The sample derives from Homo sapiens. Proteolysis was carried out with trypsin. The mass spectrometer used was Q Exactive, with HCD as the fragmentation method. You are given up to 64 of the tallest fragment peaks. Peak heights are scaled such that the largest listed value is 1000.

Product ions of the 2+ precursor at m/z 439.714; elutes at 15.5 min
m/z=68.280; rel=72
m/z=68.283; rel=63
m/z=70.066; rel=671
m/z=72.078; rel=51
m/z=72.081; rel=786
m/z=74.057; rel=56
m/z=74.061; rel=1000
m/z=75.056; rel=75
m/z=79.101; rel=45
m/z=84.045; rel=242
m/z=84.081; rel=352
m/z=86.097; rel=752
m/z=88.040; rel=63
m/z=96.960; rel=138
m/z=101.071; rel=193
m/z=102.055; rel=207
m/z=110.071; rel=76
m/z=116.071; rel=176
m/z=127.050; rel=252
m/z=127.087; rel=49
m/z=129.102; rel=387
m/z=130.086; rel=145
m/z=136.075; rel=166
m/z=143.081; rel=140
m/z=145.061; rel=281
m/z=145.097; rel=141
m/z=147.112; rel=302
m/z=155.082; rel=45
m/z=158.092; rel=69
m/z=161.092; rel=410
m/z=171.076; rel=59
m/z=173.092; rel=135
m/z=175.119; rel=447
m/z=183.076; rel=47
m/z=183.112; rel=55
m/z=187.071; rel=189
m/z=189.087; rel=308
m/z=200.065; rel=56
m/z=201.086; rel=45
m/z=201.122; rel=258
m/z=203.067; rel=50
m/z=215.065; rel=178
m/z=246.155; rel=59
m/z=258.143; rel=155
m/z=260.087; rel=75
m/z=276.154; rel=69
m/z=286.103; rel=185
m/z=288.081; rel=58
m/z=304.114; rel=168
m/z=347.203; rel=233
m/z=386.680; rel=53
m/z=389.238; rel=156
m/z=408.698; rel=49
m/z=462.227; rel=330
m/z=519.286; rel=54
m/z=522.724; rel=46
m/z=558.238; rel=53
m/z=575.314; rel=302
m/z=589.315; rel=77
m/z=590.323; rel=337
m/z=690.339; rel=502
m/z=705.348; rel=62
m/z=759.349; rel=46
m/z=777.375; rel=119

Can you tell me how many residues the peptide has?
It has 8 residues.

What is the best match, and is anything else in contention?
TSDLDTAR
Conf.: 0.99

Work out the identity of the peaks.
a1: 74.061
L/I immonium: 86.097
D immonium: 88.040
internal TA-CO: 145.097
internal TA-H2O: 155.082
y1-NH3: 158.092
a2: 161.092
b2-H2O: 171.076
internal TA: 173.092
y1: 175.119
b2: 189.087
internal SD: 203.067
y2: 246.155
b3-H2O: 286.103
b3: 304.114
y3: 347.203
y4: 462.227
y5: 575.314
y6: 690.339
y7: 777.375

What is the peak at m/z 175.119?
The peak at m/z 175.119 comes from y1, that is, the last residue (R), charge 1+.